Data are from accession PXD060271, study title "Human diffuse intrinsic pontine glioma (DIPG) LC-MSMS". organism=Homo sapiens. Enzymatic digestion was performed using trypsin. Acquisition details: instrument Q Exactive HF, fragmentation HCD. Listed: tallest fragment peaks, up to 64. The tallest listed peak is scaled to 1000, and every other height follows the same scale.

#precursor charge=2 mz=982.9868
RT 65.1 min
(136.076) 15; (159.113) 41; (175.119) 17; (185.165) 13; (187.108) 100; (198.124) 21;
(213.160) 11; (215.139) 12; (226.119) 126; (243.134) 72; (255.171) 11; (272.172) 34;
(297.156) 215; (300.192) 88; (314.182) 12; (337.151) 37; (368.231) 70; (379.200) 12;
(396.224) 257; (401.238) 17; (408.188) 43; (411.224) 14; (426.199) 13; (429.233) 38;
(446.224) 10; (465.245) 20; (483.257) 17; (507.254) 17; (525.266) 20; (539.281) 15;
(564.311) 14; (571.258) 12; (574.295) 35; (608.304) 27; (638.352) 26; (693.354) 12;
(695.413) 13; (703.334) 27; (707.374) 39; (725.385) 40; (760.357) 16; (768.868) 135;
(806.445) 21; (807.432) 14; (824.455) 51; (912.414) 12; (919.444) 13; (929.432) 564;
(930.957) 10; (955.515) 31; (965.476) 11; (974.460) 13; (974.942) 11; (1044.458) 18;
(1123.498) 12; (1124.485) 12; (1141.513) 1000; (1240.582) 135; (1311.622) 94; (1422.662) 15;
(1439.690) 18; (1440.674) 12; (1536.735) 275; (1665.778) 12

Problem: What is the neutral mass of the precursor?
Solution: From (m/z − 1.00728) × 2 we get 1963.959 Da.

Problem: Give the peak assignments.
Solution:
mz,ion
175.119,y1 +R
272.172,y2 +P
574.295,y6
703.334,y7 +E
929.432,y9 +PE
1044.458,y10 +D
1141.513,y11 +P
571.258,y11++
1240.582,y12 +V
1311.622,y13 +A
1439.690,y14 +Q
1536.735,y15 +P
768.868,y15++
1665.778,y16 +E
187.108,b2 +SV
300.192,b3 +L
429.233,b4 +E
725.385,b7 +PQA
824.455,b8 +V
912.414,y9-NH3
1123.498,y11-H2O
1124.485,y11-NH3
1422.662,y14-NH3
760.357,y15-NH3++
930.957,y18-NH3++
411.224,b4-H2O
707.374,b7-H2O
806.445,b8-H2O
807.432,b8-NH3
159.113,a2
401.238,a4
974.460,p-NH3++
185.165,VL-CO internal
198.124,PQ-CO internal
213.160,VL internal
215.139,LE-CO internal
226.119,PQ internal
243.134,LE internal
297.156,PQA internal
396.224,PQAV internal
426.199,EPQA internal
608.304,PQAVPD internal

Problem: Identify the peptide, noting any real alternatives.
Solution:
#1 SVLEPQAVPDPEEGSSAPR (0.99)

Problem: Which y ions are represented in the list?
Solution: y1, y2, y6, y7, y9, y10, y11, y12, y13, y14, y15 and y16.